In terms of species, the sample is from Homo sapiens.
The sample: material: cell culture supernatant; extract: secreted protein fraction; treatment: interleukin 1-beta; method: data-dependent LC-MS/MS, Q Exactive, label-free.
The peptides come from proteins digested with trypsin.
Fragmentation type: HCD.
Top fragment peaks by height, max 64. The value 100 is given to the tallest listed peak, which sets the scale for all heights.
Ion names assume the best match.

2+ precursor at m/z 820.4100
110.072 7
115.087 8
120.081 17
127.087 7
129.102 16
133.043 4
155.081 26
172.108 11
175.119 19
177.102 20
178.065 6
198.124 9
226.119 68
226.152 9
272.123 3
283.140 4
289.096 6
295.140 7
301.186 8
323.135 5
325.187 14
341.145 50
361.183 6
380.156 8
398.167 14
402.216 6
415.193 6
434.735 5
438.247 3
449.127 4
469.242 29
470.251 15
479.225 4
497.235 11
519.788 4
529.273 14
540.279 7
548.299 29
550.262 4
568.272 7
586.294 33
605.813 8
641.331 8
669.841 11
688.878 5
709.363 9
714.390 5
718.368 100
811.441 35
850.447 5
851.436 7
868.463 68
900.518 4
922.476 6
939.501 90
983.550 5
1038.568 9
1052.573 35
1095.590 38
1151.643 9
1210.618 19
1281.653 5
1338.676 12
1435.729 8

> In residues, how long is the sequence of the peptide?
Residue count: 18.

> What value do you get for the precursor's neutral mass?
1638.805 Da = 2 × (m/z − 1.00728).

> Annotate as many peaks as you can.
y1+ +R (175.12); y3+ +GE (361.18); y5+ +PA (529.27); y6+ +G (586.29); y7+ +K (714.39); y8+ +P (811.44); y9+ +G (868.46); y9++ (434.74); y10+ +A (939.50); y10++ (470.25); y11+ +V (1038.57); y11++ (519.79); y12+ +G (1095.59); y12++ (548.30); y13+ +D (1210.62); y13++ (605.81); y14+ +A (1281.65); y14++ (641.33); y15+ +G (1338.68); y15++ (669.84); y16+ +P (1435.73); y16++ (718.37); y4-NH3+ (415.19); y9-H2O+ (850.45); y9-NH3+ (851.44); y10-NH3+ (922.48); y16-H2O++ (709.36); a2+ (177.10); internal PG-CO (127.09); internal PG (155.08); internal PGA (226.12); internal DGV (272.12); internal GPAG (283.14); internal VAGP (325.19); internal PGAD (341.15); internal PGADG (398.17); internal PGADGV (497.24); Imm-F (120.08)

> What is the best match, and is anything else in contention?
GFPGADGVAGPKGPAGER
Confidence: confident

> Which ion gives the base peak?
The ion at m/z 718.368 is y16++, corresponding to the last 16 residues (PGADGVAGPKGPAGER), charge 2+.

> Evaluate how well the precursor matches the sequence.
The m/z should be 820.4130 in theory, so the error is -3.6 ppm.